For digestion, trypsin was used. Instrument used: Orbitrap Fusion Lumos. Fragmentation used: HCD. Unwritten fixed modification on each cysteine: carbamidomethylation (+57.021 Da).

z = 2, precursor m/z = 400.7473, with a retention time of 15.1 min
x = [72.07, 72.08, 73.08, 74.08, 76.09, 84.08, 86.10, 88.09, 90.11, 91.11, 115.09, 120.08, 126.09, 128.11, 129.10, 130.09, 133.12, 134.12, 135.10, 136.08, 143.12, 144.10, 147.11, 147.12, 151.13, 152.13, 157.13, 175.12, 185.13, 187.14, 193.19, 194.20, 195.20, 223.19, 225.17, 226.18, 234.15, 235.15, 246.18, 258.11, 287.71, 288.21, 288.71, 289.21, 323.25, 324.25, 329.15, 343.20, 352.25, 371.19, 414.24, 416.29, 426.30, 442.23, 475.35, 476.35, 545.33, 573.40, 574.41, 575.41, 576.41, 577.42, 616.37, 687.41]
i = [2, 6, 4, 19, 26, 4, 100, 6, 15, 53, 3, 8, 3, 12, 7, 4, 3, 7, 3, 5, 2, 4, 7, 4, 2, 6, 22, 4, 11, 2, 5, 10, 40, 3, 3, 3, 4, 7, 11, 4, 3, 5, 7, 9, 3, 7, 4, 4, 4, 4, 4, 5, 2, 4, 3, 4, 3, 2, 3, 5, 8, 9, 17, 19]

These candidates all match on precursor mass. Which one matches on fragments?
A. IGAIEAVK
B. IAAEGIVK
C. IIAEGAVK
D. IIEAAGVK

Candidate B: IAAEGIVK. The number of matched b and y ions is 3 for A, 8 for B, 3 for C and 3 for D.

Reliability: 99%
Peak identities: 72.08 is immonium V | 84.08 is immonium K-NH3 | 86.10 is immonium L/I | 129.10 is y1-H2O+ | 130.09 is y1-NH3+ | 147.11 is y1+ | 157.13 is a2+ | 185.13 is b2+ | 246.18 is y2+ | 258.11 is AEG internal | 329.15 is AAEG internal | 371.19 is AEGI internal | 414.24 is a5+ | 416.29 is y4+ | 442.23 is b5+ | 545.33 is y5+ | 616.37 is y6+ | 687.41 is y7+